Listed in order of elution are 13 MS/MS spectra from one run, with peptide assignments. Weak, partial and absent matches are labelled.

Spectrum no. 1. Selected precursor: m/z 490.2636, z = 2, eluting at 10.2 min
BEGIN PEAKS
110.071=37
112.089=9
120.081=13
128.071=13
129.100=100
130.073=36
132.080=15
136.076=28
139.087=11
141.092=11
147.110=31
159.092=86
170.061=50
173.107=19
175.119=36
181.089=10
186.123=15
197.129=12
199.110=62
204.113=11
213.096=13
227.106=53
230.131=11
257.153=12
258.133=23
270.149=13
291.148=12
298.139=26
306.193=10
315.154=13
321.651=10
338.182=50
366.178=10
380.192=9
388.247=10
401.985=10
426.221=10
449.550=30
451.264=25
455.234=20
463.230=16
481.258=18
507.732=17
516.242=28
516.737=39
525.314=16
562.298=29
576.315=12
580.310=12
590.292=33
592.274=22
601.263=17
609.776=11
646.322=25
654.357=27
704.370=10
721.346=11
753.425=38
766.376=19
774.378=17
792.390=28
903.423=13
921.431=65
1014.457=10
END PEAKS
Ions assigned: 147.110 is y1 +K | 525.314 is y4 +HLQ | 654.357 is y5 +E | 753.425 is y6 +V | 227.106 is b2 +(+26.02)-EA | 592.274 is b5 +VEH | 128.071 is a1 | 199.110 is a2 | 481.258 is precursor-H2O(2+) | 366.178 is int. VEH | 380.192 is int. EHL | 110.071 is H immonium
First choice: (+26.02)-EAVEHLQK
Estimated confidence: moderate, 70%

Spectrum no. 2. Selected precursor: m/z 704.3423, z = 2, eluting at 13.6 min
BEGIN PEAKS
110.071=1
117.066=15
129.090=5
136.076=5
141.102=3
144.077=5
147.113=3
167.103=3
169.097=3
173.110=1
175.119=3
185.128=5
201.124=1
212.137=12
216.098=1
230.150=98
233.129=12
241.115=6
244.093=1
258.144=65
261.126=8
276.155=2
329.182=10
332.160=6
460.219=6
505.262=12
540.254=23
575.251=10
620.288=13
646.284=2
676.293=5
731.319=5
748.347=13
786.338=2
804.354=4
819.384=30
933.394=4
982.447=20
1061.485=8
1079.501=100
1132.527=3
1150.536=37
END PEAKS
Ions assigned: 147.113 is y1 +K | 276.155 is y2 +E | 505.262 is y4 +TQ | 620.288 is y5 +D | 748.347 is y6 +Q | 819.384 is y7 +A | 982.447 is y8 +Y | 1079.501 is y9 +P | 540.254 is y9(2+) | 1150.536 is y10 +A | 258.144 is b2 +(+57.02)-SL | 329.182 is b3 +A | 1132.527 is b10 | 731.319 is y6-NH3 | 1061.485 is y9-H2O | 117.066 is a1 | 230.150 is a2 | 141.102 is int. AP-CO | 169.097 is int. AP | 185.128 is int. LA | 216.098 is int. QD-CO | 244.093 is int. QD | 332.160 is int. APY | 460.219 is int. PYAQ | 676.293 is int. PYAQDT | 136.076 is Y immonium
First choice: (+57.02)-SLAPYAQDTQEK
Estimated confidence: low, 55%

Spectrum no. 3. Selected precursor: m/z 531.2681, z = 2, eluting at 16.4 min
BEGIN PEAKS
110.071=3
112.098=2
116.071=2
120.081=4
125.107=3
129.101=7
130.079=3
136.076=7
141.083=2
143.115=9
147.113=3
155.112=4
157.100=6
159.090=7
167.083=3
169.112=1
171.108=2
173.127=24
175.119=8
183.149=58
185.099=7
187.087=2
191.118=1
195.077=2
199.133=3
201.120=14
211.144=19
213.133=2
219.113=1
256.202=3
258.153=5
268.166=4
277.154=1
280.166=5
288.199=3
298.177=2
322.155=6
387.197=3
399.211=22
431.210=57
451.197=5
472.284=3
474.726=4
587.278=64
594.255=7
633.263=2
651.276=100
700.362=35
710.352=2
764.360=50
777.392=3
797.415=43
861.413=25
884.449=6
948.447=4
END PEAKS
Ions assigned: 175.119 is y1 +R | 322.155 is y2 +M(+15.99) | 451.197 is y3 +E | 594.255 is y4 +E(+14.02) | 651.276 is y5 +G | 764.360 is y6 +L | 861.413 is y7 +P | 431.210 is y7(2+) | 948.447 is y8 +S | 474.726 is y8(2+) | 201.120 is b2 +LS | 298.177 is b3 +P | 387.197 is y3-CH4SO | 587.278 is y5-CH4SO | 633.263 is y5-H2O | 700.362 is y6-CH4SO | 797.415 is y7-CH4SO | 399.211 is y7-CH4SO(2+) | 884.449 is y8-CH4SO | 280.166 is b3-H2O | 173.127 is a2 | 183.149 is int. PL-CO | 211.144 is int. PL | 268.166 is int. PLG
First choice: LSPLGE(+14.02)EM(+15.99)R
Estimated confidence: high, 90%
Mods: methylation on E6 and oxidation on M8; Calculated monoisotopic mass: 1060.5223 Da; Backbone bonds with an ion: 8 of 8; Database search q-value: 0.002

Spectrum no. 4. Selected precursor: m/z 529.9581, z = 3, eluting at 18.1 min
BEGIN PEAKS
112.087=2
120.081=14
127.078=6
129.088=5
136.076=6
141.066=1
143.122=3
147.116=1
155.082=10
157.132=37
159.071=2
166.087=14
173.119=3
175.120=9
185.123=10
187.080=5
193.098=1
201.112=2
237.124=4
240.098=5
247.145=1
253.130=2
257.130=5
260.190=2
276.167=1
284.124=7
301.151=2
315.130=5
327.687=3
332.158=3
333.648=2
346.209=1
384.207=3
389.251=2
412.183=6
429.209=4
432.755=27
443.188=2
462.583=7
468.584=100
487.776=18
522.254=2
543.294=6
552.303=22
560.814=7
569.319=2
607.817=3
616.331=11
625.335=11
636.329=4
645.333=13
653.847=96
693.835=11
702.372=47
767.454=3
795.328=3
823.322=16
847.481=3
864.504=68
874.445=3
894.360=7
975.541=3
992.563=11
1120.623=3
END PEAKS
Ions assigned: 175.120 is y1 +R | 276.167 is y2 +T | 389.251 is y3 +L | 327.687 is y5(2+) +H(+57.02)A | 767.454 is y6 +L | 864.504 is y7 +P | 432.755 is y7(2+) | 992.563 is y8 +Q | 1120.623 is y9 +Q | 560.814 is y9(2+) | 625.335 is y10(2+) +E | 653.847 is y11(2+) +G | 702.372 is y12(2+) +P | 468.584 is y12(3+) | 847.481 is y7-NH3 | 975.541 is y8-NH3 | 487.776 is y8-H2O(2+) | 552.303 is y9-NH3(2+) | 616.331 is y10-H2O(2+) | 645.333 is y11-NH3(2+) | 157.132 is a2 | 155.082 is int. PG | 284.124 is int. PGE | 315.130 is int. GEQ | 412.183 is int. PGEQ | 443.188 is int. GEQQ | 112.087 is R-NH3 immonium
First choice: ALPGEQQPLH(+57.02)ALTR
Estimated confidence: moderate, 75%

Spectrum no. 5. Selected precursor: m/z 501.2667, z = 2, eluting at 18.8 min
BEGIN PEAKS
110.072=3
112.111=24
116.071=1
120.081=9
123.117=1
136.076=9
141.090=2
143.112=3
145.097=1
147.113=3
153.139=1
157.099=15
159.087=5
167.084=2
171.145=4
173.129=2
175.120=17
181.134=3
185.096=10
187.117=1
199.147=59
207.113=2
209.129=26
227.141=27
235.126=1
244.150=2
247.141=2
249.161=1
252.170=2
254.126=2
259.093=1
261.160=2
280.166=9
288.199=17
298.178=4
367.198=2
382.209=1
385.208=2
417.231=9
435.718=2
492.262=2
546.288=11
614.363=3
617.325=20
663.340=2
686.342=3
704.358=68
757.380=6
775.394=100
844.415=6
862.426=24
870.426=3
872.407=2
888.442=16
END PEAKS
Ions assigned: 175.120 is y1 +R | 546.288 is y4 +EEL | 617.325 is y5 +A | 704.358 is y6 +S | 775.394 is y7 +A | 862.426 is y8 +S | 227.141 is b2 +(+26.02)-IS | 298.178 is b3 +A | 385.208 is b4 +S | 686.342 is y6-H2O | 757.380 is y7-H2O | 844.415 is y8-H2O | 209.129 is b2-H2O | 280.166 is b3-H2O | 367.198 is b4-H2O | 112.111 is a1 | 199.147 is a2 | 492.262 is precursor-H2O(2+) | 259.093 is int. EE
First choice: (+26.02)-ISASAEELR
Estimated confidence: low, 60%

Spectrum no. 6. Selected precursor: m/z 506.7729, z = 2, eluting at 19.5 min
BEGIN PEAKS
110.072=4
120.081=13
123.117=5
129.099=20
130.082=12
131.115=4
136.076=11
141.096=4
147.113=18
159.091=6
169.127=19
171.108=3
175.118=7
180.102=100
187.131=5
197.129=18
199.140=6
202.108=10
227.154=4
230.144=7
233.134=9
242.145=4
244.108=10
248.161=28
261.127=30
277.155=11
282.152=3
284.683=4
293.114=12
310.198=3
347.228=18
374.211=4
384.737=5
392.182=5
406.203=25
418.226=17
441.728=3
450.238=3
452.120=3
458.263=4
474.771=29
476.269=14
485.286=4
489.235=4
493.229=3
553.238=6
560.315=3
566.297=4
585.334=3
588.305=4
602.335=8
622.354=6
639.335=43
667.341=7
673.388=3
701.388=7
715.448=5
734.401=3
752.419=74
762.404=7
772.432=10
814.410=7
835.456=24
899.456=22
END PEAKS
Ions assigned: none made
First choice: no peptide assigned

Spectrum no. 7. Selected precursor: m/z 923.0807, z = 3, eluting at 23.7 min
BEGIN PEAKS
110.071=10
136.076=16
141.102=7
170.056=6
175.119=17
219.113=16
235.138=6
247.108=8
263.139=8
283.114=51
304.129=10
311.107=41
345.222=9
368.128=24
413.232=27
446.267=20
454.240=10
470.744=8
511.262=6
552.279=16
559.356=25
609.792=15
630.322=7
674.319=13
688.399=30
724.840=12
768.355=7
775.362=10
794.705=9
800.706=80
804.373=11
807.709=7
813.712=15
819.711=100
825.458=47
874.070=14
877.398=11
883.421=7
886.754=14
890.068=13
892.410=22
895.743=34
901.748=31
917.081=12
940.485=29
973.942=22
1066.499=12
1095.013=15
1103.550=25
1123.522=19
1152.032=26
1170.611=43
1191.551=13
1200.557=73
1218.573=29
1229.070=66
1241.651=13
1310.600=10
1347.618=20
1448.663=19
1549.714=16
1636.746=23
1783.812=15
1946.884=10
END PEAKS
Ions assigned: 175.119 is y1 +R | 345.222 is y3 +GL | 446.267 is y4 +T | 559.356 is y5 +I | 688.399 is y6 +E | 825.458 is y7 +H | 413.232 is y7(2+) | 940.485 is y8 +D | 470.744 is y8(2+) | 1103.550 is y9 +Y | 552.279 is y9(2+) | 1218.573 is y10 +D | 609.792 is y10(2+) | 1347.618 is y11 +E | 674.319 is y11(2+) | 1448.663 is y12 +T | 724.840 is y12(2+) | 1549.714 is y13 +T | 775.362 is y13(2+) | 1636.746 is y14 +S | 1783.812 is y15 +F | 892.410 is y15(2+) | 1946.884 is y16 +Y | 973.942 is y16(2+) | 1066.499 is y17(2+) +K(+57.02) | 1095.013 is y18(2+) +G | 1123.522 is y19(2+) +G | 1152.032 is y20(2+) +G | 1200.557 is y21(2+) +P | 800.706 is y21(3+) | 1229.070 is y22(2+) +G | 819.711 is y22(3+) | 1310.600 is y23(2+) +Y | 874.070 is y23(3+) | 311.107 is b2 +M(+15.99)Y | 368.128 is b3 +G | 1191.551 is y21-H2O(2+) | 247.108 is b2-CH4SO | 304.129 is b3-CH4SO | 283.114 is a2 | 901.748 is precursor-CH4SO(3+) | 917.081 is precursor-H2O(3+) | 454.240 is int. PGGGK(+57.02) | 110.071 is H immonium | 136.076 is Y immonium
First choice: M(+15.99)YGPGGGK(+57.02)YFSTTEDYDHEITGLR
Estimated confidence: high, 90%
Mods: oxidation on M1 and carbamidomethylation on K8; Calculated monoisotopic mass: 2766.2232 Da; Backbone bonds with an ion: 22 of 23; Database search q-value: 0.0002

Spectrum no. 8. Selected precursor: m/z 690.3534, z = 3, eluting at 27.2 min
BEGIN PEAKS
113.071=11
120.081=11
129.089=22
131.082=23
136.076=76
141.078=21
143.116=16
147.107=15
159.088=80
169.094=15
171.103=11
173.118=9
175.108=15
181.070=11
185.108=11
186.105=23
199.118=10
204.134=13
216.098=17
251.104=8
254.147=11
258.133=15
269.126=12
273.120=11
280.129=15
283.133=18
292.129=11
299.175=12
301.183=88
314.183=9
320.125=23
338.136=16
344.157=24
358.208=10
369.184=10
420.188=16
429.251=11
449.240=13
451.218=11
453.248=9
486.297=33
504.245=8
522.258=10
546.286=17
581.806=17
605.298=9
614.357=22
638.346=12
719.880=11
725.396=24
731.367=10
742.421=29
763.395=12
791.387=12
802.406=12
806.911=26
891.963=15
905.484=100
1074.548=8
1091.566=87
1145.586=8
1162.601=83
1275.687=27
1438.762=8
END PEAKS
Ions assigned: 204.134 is y2 +GK | 614.357 is y5 +QK(+57.02)P | 742.421 is y6 +Q | 905.484 is y7 +Y | 453.248 is y7(2+) | 1091.566 is y8 +W | 546.286 is y8(2+) | 1162.601 is y9 +A | 581.806 is y9(2+) | 1275.687 is y10 +L | 638.346 is y10(2+) | 1438.762 is y11 +Y | 719.880 is y11(2+) | 763.395 is y12(2+) +S | 806.911 is y13(2+) +S | 891.963 is y15(2+) +GI | 344.157 is b4 | 299.175 is y5-NH3(2+) | 725.396 is y6-NH3 | 1074.548 is y8-NH3 | 1145.586 is y9-NH3 | 269.126 is b3-H2O | 131.082 is a2 | 216.098 is int. SQ | 251.104 is int. SY | 273.120 is int. SQG | 292.129 is int. YQ | 314.183 is int. QK(+57.02) | 320.125 is int. SSY-H2O | 338.136 is int. SSY | 420.188 is int. YQQ | 451.218 is int. ISSY | 136.076 is Y immonium
First choice: ASQGISSYLAWYQQK(+57.02)PGK
Estimated confidence: low, 60%
Could also be: ASQGISSYLAWYQQKPGK(+57.02) (very low, 10%)
The peaks do not settle the modification site.

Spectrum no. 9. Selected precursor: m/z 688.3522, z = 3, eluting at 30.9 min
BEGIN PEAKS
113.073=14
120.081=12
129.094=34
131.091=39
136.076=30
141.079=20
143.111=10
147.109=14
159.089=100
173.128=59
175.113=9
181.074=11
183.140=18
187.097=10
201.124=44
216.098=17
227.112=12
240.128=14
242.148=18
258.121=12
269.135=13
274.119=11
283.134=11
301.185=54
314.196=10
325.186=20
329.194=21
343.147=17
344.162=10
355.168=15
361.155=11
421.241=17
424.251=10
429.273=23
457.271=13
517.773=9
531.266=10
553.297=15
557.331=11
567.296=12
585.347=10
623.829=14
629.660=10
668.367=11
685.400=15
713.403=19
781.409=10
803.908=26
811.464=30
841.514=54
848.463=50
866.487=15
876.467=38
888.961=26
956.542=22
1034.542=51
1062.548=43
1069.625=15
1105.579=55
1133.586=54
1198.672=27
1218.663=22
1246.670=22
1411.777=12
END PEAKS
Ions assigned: 301.185 is y3 +PGK | 557.331 is y5 +QK | 685.400 is y6 +Q | 848.463 is y7 +Y | 1034.542 is y8 +W | 517.773 is y8(2+) | 1105.579 is y9 +A | 553.297 is y9(2+) | 1218.663 is y10 +L | 803.908 is y13(2+) +S(+27.99)SW | 888.961 is y15(2+) +GI | 344.162 is b4 | 668.367 is y6-NH3 | 136.076 is Y immonium | 159.089 is W immonium
First choice: ASQGIS(+27.99)SWLAWYQQKPGK
Estimated confidence: low, 45%
Could also be: ASQGISS(+27.99)WLAWYQQKPGK (low, 45%)
The peaks do not settle the modification site.

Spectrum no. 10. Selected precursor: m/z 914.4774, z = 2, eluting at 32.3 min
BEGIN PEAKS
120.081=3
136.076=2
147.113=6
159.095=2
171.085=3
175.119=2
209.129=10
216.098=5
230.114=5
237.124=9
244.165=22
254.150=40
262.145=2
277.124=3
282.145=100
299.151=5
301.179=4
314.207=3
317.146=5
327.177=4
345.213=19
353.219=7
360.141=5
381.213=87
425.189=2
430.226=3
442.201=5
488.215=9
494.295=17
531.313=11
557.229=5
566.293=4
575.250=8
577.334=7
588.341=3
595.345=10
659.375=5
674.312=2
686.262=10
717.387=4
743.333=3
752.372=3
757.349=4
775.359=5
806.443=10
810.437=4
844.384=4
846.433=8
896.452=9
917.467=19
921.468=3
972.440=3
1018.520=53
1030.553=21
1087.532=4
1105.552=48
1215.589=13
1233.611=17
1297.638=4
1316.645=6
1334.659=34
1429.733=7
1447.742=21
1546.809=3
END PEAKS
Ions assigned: 147.113 is y1 +K | 244.165 is y2 +P | 345.213 is y3 +T | 531.313 is y5 +SV | 659.375 is y6 +Q | 806.443 is y7 +F | 921.468 is y8 +D | 1018.520 is y9 +P | 1105.552 is y10 +S | 1233.611 is y11 +Q | 1334.659 is y12 +T | 1447.742 is y13 +L | 1546.809 is y14 +V | 282.145 is b3 +GE(-18.01)I | 381.213 is b4 +V | 494.295 is b5 +L | 595.345 is b6 +T | 810.437 is b8 +QS | 1297.638 is b12 | 1087.532 is y10-H2O | 1316.645 is y12-H2O | 1429.733 is y13-H2O | 577.334 is b6-H2O | 254.150 is a3 | 353.219 is a4 | 216.098 is int. QS | 230.114 is int. TQ | 314.207 is int. VLT | 317.146 is int. TQS | 488.215 is int. PDFQ | 575.250 is int. PDFQS | 674.312 is int. PDFQSV | 120.081 is F immonium
First choice: GE(-18.01)IVLTQSPDFQSVTPK
Estimated confidence: high, 85%
Mods: dehydration on E2; Calculated monoisotopic mass: 1826.9414 Da; Backbone bonds with an ion: 13 of 16; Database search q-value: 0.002

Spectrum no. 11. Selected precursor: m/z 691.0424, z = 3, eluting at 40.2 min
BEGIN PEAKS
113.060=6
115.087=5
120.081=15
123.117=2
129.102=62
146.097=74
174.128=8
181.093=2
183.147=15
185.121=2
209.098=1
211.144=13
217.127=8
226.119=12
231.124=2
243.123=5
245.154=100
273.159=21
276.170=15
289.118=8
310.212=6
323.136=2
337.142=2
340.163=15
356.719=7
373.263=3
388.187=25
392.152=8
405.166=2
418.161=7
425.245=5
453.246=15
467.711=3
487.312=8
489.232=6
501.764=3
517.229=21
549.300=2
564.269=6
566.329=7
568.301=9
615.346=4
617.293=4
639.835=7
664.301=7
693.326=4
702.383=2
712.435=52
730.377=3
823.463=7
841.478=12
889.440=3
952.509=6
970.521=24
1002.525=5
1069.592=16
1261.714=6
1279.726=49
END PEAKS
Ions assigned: 712.435 is y6 | 356.719 is y6(2+) | 841.478 is y7 +E | 970.521 is y8 +E | 1069.592 is y9 +V | 1279.726 is y11 +PL | 273.159 is b2 +(+26.02)-VF | 388.187 is b3 +D | 517.229 is b4 +E | 664.301 is b5 +F | 889.440 is b7 +KP | 1002.525 is b8 +L | 501.764 is b8(2+) | 129.102 is y1-H2O | 823.463 is y7-H2O | 952.509 is y8-H2O | 1261.714 is y11-H2O | 489.232 is a4 | 310.212 is int. PLV | 340.163 is int. PQN | 453.246 is int. PQNL | 566.329 is int. PQNLI | 568.301 is int. PLVEE | 120.081 is F immonium
First choice: (+26.02)-VFDEFKPLVEEPQNLIK
Estimated confidence: high, 90%
Mods: an acetaldehyde adduct on the N-terminus; Calculated monoisotopic mass: 2070.1037 Da; Backbone bonds with an ion: 10 of 16; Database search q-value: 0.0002

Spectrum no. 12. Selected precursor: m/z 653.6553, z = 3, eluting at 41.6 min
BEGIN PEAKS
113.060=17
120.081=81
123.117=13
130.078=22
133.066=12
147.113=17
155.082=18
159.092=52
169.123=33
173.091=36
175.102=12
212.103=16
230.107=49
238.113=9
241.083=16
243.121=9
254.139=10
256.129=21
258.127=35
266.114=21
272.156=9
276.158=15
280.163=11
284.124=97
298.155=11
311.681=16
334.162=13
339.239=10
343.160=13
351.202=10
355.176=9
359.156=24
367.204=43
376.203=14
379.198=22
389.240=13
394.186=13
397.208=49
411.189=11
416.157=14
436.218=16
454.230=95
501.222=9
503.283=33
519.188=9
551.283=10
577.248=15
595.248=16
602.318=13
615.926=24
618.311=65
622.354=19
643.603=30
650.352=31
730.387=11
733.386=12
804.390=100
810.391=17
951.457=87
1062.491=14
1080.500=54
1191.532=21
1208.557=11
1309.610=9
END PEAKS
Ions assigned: 147.113 is y1 +K | 276.158 is y2 +E | 389.240 is y3 +L | 503.283 is y4 +N | 618.311 is y5 +D | 804.390 is y6 +W | 951.457 is y7 +F | 1080.500 is y8 +E | 1208.557 is y9 +Q | 1309.610 is y10 +T | 284.124 is b2 +(+26.02)-EQ | 397.208 is b3 +L | 454.230 is b4 +G | 551.283 is b5 +P | 650.352 is b6 +V | 394.186 is y6-NH3(2+) | 1062.491 is y8-H2O | 1191.532 is y9-NH3 | 266.114 is b2-H2O | 379.198 is b3-H2O | 436.218 is b4-H2O | 733.386 is b7-H2O | 256.129 is a2 | 622.354 is a6 | 155.082 is int. GP | 343.160 is int. DNL | 359.156 is int. TQE | 416.157 is int. WDN | 120.081 is F immonium | 159.092 is W immonium
First choice: (+26.02)-EQLGPVTQEFWDNLEK
Estimated confidence: high, 85%
Mods: an acetaldehyde adduct on the N-terminus; Calculated monoisotopic mass: 1957.9422 Da; Backbone bonds with an ion: 14 of 15; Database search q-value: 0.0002

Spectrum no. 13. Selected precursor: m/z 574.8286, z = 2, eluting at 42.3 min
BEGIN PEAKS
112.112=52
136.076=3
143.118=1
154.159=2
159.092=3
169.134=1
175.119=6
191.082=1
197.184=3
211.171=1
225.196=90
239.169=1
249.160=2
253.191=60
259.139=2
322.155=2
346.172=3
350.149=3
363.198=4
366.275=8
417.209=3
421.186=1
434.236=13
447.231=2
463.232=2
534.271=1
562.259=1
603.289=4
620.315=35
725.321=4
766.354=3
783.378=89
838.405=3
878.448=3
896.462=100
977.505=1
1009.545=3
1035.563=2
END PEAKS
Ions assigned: 175.119 is y1 +R | 363.198 is y3 +ST | 434.236 is y4 +A | 620.315 is y5 +W | 783.378 is y6 +Y | 896.462 is y7 +I | 1009.545 is y8 +L | 253.191 is b2 +(+26.02)-LL | 366.275 is b3 +I | 259.139 is y2-NH3 | 346.172 is y3-NH3 | 417.209 is y4-NH3 | 603.289 is y5-NH3 | 766.354 is y6-NH3 | 878.448 is y7-H2O | 112.112 is a1 | 225.196 is a2 | 322.155 is int. YW-CO | 350.149 is int. YW | 421.186 is int. YWA | 463.232 is int. IYW | 534.271 is int. IYWA | 136.076 is Y immonium | 159.092 is W immonium
First choice: (+26.02)-LLIYWASTR
Estimated confidence: high, 85%
Mods: an acetaldehyde adduct on the N-terminus; Calculated monoisotopic mass: 1147.6390 Da; Backbone bonds with an ion: 7 of 8; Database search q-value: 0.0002

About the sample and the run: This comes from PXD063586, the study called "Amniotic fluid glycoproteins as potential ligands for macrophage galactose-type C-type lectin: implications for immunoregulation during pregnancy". organism=Homo sapiens. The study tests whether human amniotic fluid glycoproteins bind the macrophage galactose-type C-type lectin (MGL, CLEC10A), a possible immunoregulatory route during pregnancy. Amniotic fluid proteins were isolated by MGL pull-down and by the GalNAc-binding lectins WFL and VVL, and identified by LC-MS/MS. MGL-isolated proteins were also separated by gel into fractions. Sample details: material: amniotic fluid. Proteins were subjected to digestion with trypsin. The mass spectrometer used for acquisition was Orbitrap Exploris 480.